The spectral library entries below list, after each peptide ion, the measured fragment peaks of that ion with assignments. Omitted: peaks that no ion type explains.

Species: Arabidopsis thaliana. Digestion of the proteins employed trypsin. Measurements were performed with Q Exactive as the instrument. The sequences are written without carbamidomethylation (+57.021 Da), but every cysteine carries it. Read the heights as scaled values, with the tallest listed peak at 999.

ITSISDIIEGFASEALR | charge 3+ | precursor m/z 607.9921
159.077,21 = internal-AS
173.129,169 = internal-SI-CO
175.119,349 = y1
187.143,169 = a2
197.128,84 = b2-H2O
201.123,419 = internal-SI
215.139,156 = b2
229.119,27 = internal-DI
243.133,49 = internal-IE
271.175,91 = y2-NH3
284.160,243 = b3-H2O
288.120,56 = internal-ASE
288.202,23 = y2
342.214,49 = y3-NH3
359.240,292 = y3
397.244,79 = b4-H2O
403.181,155 = internal-SISD
429.236,26 = internal-ISDI
488.281,308 = y4
575.315,999 = y5
599.302,186 = b6-H2O
617.313,242 = b6
646.351,977 = y6
712.386,142 = b7-H2O
730.394,48 = b7
793.422,299 = y7
850.443,955 = y8
961.469,125 = y9-H2O
979.482,744 = y9
1092.564,112 = y10
How sure: confident